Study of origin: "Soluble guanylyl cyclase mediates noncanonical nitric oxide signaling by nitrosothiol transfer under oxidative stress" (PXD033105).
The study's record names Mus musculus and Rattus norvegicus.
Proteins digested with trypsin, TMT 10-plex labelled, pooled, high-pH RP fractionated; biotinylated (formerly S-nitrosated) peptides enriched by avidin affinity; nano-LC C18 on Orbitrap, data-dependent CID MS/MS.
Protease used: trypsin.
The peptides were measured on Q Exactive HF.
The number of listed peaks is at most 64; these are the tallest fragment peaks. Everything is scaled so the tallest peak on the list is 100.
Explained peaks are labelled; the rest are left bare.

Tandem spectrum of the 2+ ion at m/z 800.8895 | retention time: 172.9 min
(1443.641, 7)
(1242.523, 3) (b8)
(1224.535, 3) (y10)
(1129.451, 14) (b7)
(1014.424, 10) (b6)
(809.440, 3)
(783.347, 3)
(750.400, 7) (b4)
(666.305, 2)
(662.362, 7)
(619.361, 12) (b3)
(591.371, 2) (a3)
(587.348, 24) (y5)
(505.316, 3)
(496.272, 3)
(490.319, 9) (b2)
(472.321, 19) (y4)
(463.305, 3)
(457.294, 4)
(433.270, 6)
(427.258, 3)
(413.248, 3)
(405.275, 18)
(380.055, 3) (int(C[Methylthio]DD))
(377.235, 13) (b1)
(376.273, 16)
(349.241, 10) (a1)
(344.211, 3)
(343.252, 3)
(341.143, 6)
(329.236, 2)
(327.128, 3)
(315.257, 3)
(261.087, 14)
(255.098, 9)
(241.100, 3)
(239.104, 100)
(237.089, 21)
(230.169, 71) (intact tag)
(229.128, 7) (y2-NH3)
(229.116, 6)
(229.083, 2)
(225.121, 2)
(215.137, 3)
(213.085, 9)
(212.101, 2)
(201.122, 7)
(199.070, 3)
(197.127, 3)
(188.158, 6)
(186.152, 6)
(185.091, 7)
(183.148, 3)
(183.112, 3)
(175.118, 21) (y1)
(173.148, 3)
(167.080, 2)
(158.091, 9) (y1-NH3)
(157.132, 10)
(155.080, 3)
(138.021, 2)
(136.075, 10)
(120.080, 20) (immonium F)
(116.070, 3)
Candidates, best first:
* [TMT6plex]-FLEMC[Methylthio]DDLLAR - 0.99
Modifications: a TMT 6/10/11-plex tag on the N-terminus and methylthio (MMTS) blocking on C5
Molecular formula: C66[13C]4H114N15[15N]O20S3
Mass error: -1.1 ppm
Share of listed intensity explained: 43%
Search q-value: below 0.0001
Neutral mass: 1599.764 Da
Stretches of unproven order: C5-D6, L9-A10